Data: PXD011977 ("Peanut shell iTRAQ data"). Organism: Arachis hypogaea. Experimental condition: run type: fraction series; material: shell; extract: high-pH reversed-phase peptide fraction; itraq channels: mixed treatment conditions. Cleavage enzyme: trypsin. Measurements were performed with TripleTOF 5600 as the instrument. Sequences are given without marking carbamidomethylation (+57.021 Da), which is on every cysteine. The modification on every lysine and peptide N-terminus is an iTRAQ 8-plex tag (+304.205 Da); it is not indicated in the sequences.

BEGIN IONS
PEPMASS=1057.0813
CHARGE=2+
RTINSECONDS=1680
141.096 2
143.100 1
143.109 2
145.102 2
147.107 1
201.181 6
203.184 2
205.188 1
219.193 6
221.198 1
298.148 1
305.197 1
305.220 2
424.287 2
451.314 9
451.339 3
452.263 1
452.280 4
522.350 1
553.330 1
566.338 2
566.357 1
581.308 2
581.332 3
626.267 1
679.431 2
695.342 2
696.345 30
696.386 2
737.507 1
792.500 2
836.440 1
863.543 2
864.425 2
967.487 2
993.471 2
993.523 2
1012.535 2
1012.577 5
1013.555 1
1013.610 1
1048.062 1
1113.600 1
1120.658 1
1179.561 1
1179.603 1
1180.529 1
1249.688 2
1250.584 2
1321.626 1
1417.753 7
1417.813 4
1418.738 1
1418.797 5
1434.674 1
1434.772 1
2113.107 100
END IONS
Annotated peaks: 451.31 is y1+ +K, 566.34 is y2+ +D, 679.43 is y3+ +I, 792.50 is y4+ +L, 863.54 is y5+ +A, 1120.66 is y8+ +GEA, 1249.69 is y9+ +E, 1417.75 is y11+ +PA, 452.28 is b1+ +F, 581.33 is b2+ +E, 696.35 is b3+ +D, 864.43 is b5+ +PA, 993.47 is b6+ +E, 1179.56 is b8+ +GE, 1250.58 is b9+ +A, 1321.63 is b10+ +A, 1434.67 is b11+ +L, 424.29 is a1+, 553.33 is a2+, 836.44 is a5+, 1048.06 is precursor-H2O++, 2113.11 is precursor+
Interpretation: FEDPAEGEAALIDK, 0.99
PTMs: only the fixed ones; Mass error: +13.3 ppm; Matched intensity: 71%; Cleavages seen: 11 of 13; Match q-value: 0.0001; Protein: V-type proton ATPase catalytic subunit A (Ahy_A04g021649, A0A445DLJ6); Observed mass: 2112.148 Da; Order not shown by the fragments: P4-A5, G7-E8